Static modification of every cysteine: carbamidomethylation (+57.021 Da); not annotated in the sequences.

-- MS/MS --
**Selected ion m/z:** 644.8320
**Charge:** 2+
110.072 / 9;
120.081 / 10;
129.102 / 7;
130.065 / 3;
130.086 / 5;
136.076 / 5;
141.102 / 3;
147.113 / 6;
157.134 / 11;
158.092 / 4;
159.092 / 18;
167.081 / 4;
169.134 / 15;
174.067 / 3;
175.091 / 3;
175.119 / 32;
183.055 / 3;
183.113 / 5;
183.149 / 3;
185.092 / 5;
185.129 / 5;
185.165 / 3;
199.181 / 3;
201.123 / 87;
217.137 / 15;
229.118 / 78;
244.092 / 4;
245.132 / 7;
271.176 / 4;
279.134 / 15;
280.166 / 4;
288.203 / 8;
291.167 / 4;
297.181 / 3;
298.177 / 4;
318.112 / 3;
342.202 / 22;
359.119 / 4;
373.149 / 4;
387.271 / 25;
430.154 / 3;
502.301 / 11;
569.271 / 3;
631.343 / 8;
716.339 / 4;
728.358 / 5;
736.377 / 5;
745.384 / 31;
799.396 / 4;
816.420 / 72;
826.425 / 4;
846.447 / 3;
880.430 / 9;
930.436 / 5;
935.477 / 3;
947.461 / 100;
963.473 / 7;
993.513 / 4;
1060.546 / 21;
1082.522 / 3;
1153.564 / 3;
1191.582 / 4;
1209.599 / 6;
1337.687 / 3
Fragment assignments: 175.119 y1 +R | 288.203 y2 +L | 387.271 y3 +V | 502.301 y4 +D | 631.343 y5 +E | 745.384 y6 +N | 816.420 y7 +A | 947.461 y8 +M | 1060.546 y9 +I | 229.118 b2 +DL | 342.202 b3 +I | 158.092 y1-NH3 | 271.176 y2-NH3 | 728.358 y6-NH3 | 799.396 y7-NH3 | 930.436 y8-NH3 | 201.123 a2 | 217.137 internal IM-CO | 244.092 internal NE | 245.132 internal IM | 359.119 internal NED | 430.154 internal ANED
Plausible peptides:
1) DLIMANEDVLR (confidence 99%)
Chemical formula: C54H93N15O19S
Theoretical neutral mass: 1287.6493 Da
Precursor mass error: +0.1 ppm
Share of listed intensity explained: 71%
Precursor neutral mass: 1287.649 Da
Order not fixed by the main ion series: D1-L2

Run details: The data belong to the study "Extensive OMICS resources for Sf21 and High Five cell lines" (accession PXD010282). Species listed for the study: Spodoptera frugiperda and Trichoplusia ni. Recorded for this sample: strain: Sf21; material: cells; extract: tryptic peptides, high pH reversed-phase prefractionated; method: MaxQuant Andromeda peak list, HCD FTMS. Protease for the digest: trypsin. The software merged each recognised isotope cluster into one peak at charge 1.